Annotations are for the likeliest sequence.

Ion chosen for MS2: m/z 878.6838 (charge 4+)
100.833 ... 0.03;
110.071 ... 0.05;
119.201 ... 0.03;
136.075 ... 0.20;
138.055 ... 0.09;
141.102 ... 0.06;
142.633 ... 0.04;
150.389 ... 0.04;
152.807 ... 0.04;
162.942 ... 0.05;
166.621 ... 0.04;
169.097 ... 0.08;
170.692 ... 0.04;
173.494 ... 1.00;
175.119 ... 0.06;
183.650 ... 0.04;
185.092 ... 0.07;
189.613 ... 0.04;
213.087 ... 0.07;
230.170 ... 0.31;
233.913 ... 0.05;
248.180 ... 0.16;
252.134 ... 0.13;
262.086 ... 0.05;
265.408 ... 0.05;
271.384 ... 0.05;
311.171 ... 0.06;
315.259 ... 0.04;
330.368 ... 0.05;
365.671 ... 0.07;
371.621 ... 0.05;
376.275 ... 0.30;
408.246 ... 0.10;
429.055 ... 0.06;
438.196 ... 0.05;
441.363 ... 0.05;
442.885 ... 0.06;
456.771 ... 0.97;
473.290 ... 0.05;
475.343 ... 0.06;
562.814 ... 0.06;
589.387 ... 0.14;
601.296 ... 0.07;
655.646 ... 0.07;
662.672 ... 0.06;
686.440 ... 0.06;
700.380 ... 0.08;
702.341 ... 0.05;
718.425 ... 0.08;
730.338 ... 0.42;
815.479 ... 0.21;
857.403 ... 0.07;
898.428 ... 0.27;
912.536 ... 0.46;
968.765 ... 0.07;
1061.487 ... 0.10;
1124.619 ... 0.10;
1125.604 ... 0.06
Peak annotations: 376.275 is y1 | 475.343 is y2 | 589.387 is y3 | 718.425 is y4 | 815.479 is y5 | 408.246 is y5²⁺ | 912.536 is y6 | 456.771 is y6²⁺ | 1124.619 is y8 | 562.814 is y8²⁺ | 601.296 is b4 | 730.338 is b5 | 898.428 is b7 | 1061.487 is b8 | 702.341 is a5 | 141.102 is internal PA-CO | 169.097 is internal PA | 185.092 is internal PD-CO | 213.087 is internal PD | 262.086 is internal NM[+15.9949] | 311.171 is internal PVN | 438.196 is internal PPEN | 136.075 is imm Y | 230.170 is cleaved tag
Candidates:
* [+229.1629]-C[+57.0215]GPGEPAYVDEPVNM[+15.9949]SAPATVPDPPENVK[+229.1629], probability 0.90
Modified residues: a TMT 6/10/11-plex tag on the N-terminus, carbamidomethylation on C1, oxidation on M15 and a TMT 6/10/11-plex tag on K29 | Elemental formula: C147[13C]8H241N35[15N]2O51S2 | Error: +0.2 ppm | Cleavages seen: 11 of 28 | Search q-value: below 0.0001

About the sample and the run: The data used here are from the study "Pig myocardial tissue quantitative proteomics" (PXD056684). This sample is of Sus scrofa domesticus origin. Conditions of this sample: strain: Large White; material: myocardial tissue. The proteins were cleaved with trypsin. Mass spectrometer: Orbitrap Fusion. Fragmentation method: HCD.